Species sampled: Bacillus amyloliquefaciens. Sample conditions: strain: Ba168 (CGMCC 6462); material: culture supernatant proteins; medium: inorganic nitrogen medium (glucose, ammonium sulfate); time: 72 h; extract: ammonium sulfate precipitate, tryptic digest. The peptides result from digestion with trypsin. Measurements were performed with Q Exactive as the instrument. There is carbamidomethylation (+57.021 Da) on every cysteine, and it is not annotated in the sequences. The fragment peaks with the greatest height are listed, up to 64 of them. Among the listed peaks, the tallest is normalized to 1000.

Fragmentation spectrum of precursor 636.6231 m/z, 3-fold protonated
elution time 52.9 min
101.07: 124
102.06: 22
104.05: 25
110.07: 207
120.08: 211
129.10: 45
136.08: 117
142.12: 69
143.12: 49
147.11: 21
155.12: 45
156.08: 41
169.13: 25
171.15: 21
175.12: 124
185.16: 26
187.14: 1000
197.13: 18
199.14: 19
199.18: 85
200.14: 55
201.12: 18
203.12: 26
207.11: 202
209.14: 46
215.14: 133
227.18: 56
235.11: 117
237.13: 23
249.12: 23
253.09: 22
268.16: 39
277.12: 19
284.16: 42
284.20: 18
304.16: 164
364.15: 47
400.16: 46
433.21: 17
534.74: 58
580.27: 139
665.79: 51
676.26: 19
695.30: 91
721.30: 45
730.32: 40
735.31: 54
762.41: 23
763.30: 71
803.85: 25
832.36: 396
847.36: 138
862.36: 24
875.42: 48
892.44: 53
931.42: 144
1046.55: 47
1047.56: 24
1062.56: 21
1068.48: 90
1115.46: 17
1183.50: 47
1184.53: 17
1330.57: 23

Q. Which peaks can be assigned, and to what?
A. 175.12 = y1 | 304.16 = y2 | 433.21 = y3 | 580.27 = y4 | 695.30 = y5 | 832.36 = y6 | 931.42 = y7 | 1068.48 = y8 | 534.74 = y8^2 | 1183.50 = y9 | 1330.57 = y10 | 665.79 = y10^2 | 730.32 = y11^2 | 803.85 = y12^2 | 847.36 = y13^2 | 215.14 = b2 | 721.30 = y11-18^2 | 197.13 = b2-18 | 284.16 = b3-18 | 187.14 = a2 | 201.12 = internal IS | 207.11 = internal SF-28 | 209.14 = internal HV-28 | 235.11 = internal SF | 237.13 = internal HV | 249.12 = internal FE-28 | 253.09 = internal DH | 277.12 = internal FE | 364.15 = internal SFE | 400.16 = internal FDH | 102.06 = immonium E | 110.07 = immonium H | 120.08 = immonium F

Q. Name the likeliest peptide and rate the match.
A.
  TISFEFDHVHDFEER, probability 0.99

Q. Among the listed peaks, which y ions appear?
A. y1, y2, y3, y4, y5, y6, y7, y8, y9, y10, y11, y12 and y13.